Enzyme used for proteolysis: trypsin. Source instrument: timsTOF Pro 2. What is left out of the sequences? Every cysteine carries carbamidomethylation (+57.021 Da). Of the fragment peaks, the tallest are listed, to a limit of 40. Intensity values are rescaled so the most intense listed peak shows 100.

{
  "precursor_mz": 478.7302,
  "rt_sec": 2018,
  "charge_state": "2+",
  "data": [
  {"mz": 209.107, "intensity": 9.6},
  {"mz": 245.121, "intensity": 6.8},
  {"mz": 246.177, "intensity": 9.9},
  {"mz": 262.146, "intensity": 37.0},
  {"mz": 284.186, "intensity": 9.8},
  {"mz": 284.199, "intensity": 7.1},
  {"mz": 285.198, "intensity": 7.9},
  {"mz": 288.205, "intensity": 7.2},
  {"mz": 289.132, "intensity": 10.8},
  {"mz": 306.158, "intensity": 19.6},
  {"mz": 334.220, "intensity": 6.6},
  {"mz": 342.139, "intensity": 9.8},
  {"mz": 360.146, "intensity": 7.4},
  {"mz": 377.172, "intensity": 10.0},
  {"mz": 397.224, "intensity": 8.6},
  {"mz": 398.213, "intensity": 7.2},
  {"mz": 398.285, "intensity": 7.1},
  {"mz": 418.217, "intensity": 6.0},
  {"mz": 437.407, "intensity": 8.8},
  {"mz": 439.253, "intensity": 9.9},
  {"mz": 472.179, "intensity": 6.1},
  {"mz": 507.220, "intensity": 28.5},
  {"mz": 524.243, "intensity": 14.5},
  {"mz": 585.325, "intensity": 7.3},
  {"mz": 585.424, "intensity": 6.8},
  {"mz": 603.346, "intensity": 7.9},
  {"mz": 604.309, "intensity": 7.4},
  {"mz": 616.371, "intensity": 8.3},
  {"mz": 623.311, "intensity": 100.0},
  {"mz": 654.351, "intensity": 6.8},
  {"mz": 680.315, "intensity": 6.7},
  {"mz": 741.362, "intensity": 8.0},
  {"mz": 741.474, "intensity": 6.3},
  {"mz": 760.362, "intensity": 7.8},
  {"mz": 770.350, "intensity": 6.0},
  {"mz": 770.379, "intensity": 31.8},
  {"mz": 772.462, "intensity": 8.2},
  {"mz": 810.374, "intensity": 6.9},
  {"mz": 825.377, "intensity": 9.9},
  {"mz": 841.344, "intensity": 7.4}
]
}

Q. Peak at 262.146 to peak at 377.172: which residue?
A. Spacing 115.026 -> aspartate (D), residue mass 115.027.

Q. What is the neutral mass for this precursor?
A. By the relation M = (m/z − 1.00728) × 2, M is 955.446 Da.

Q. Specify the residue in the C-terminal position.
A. The residue is arginine (R).

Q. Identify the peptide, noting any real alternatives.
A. WFVFDSR
Confidence: firm, 99%

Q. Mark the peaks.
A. 245.121 (y(2)-NH3); 262.146 (y(2)); 306.158 (a(2)); 360.146 (y(3)-NH3); 377.172 (y(3)); 507.220 (y(4)-NH3); 524.243 (y(4)); 623.311 (y(5)); 770.379 (y(6))

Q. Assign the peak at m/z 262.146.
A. m/z 262.146: y(2), the last 2 residues (SR), charge 1+.